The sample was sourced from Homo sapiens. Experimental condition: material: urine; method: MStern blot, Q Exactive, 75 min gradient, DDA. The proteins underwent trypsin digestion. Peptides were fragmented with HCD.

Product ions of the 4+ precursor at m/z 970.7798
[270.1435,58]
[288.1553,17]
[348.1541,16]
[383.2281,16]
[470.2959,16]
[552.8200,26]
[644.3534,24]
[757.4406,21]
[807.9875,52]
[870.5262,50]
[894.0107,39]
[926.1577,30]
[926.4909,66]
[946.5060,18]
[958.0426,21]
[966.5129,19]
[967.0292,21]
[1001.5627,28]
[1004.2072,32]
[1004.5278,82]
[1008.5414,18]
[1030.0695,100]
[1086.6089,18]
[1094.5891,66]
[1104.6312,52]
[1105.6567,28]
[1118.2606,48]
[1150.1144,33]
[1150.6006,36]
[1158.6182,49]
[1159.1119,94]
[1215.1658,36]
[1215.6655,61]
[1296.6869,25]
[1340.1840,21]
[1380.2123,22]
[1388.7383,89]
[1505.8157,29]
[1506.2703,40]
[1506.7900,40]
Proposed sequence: VSTLKDIIPHPSYLQEGSQGDIALLQLSRPITFSR
Assignment confidence: 90%
Other possibilities: none
Formula: C174H283N47O53
Bonds covered: 16 of 34
Taxon: Homo sapiens
Observed mass: 3879.090 Da
Peak assignments:
[270.1435,58] b3-H2O
[288.1553,17] b3
[348.1541,16] internal PSY
[383.2281,16] b4-H2O
[470.2959,16] internal LKDI
[552.8200,26] b10²⁺
[644.3534,24] b6
[757.4406,21] b7
[807.9875,52] y14²⁺
[870.5262,50] b8
[894.0107,39] y16²⁺
[926.1577,30] y25³⁺
[926.4909,66] y25³⁺ iso1
[946.5060,18] y8-NH3
[958.0426,21] y17²⁺
[966.5129,19] parent-NH3⁴⁺
[967.0292,21] n/a
[1001.5627,28] y18²⁺
[1004.2072,32] y27³⁺
[1004.5278,82] n/a
[1008.5414,18] n/a
[1030.0695,100] y19²⁺
[1086.6089,18] b30³⁺
[1094.5891,66] y20²⁺
[1104.6312,52] b10
[1105.6567,28] n/a
[1118.2606,48] n/a
[1150.1144,33] y21-NH3²⁺
[1150.6006,36] n/a
[1158.6182,49] y21²⁺
[1159.1119,94] y21²⁺ iso1
[1215.1658,36] y22²⁺
[1215.6655,61] y22²⁺ iso1
[1296.6869,25] y23²⁺
[1340.1840,21] y24²⁺
[1380.2123,22] y25-NH3²⁺
[1388.7383,89] y25²⁺
[1505.8157,29] y27²⁺
[1506.2703,40] n/a
[1506.7900,40] n/a